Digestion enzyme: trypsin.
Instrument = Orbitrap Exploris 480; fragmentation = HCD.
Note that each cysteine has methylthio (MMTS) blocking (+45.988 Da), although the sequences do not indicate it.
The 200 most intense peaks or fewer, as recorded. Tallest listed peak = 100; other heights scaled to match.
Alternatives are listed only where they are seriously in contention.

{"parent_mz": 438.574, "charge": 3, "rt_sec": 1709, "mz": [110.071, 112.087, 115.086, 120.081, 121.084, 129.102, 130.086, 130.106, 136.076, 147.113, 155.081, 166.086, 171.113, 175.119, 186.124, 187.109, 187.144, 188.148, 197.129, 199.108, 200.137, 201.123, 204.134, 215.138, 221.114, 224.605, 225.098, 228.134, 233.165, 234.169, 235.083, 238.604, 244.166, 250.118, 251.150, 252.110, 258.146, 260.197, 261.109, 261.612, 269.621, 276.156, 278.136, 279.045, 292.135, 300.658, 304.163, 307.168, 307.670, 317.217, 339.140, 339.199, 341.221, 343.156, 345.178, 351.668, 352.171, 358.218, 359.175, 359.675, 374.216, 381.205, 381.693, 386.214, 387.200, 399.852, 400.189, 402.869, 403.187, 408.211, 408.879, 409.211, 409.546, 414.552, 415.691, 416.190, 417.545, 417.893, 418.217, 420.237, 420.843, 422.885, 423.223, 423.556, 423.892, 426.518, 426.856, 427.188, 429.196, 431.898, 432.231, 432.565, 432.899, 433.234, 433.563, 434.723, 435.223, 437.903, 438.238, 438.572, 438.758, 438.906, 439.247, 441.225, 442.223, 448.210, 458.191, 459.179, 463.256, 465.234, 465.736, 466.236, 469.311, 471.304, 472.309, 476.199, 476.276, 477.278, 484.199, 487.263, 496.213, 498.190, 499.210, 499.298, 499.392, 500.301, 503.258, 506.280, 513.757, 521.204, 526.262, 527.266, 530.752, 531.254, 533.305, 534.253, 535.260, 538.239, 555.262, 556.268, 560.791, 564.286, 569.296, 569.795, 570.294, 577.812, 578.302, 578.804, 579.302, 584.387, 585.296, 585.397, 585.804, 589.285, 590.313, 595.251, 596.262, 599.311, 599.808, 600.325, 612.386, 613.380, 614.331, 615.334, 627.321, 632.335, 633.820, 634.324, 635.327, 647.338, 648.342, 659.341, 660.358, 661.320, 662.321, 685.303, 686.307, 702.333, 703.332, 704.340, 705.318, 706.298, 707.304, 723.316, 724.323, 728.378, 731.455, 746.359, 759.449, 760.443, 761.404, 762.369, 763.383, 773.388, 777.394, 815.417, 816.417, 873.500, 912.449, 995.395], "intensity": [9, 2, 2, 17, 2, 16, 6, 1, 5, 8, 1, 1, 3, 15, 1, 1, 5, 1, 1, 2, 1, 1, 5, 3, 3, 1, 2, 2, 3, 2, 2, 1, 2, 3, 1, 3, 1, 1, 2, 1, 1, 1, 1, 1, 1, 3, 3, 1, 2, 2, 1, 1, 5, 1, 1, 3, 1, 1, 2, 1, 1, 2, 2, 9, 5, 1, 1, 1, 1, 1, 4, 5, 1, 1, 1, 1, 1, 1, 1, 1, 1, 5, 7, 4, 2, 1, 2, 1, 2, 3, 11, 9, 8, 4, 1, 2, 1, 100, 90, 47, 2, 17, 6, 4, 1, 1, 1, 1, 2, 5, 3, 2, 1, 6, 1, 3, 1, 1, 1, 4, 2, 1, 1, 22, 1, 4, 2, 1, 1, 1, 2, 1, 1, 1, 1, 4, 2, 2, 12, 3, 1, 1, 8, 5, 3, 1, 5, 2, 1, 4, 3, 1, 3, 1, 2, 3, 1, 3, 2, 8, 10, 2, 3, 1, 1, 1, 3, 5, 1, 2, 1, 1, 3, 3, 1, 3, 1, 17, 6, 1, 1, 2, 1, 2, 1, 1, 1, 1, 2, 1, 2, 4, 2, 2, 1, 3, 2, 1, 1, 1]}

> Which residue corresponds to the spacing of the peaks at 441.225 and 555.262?
The observed gap, 114.037, agrees with the residue mass of asparagine (N), 114.043.

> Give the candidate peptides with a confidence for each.
RGTALIFNHER
Estimated confidence: very high

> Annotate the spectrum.
110.071 Imm-H
112.087 Imm-R-NH3
120.081 Imm-F
121.084 Imm-F isotope
175.119 y1
221.114 y3 2+
269.621 y4-NH3 2+
278.136 y4 2+
304.163 y2
343.156 y5-NH3 2+
351.668 y5 2+
352.171 y5 2+ isotope
358.218 a4
386.214 b4
408.211 y6 2+
438.572 parent 3+
438.906 parent 3+ isotope
441.225 y3
471.304 a5
472.309 a5 isotope
499.298 b5
500.301 b5 isotope
538.239 y4-NH3
555.262 y4
556.268 y4 isotope
584.387 a6
612.386 b6
685.303 y5-NH3
686.307 y5-NH3 isotope
702.333 y5
703.332 y5 isotope
704.340 y5 2nd isotope
731.455 a7
759.449 b7
815.417 y6
816.417 y6 isotope
873.500 b8
Another precursor seems to contribute: NHSHLQCEIGK (3+), giving y1 147.113, y2 204.134, b2 252.110, y3 317.217, b3 339.140, b4 476.199, b5 589.285, y6 723.316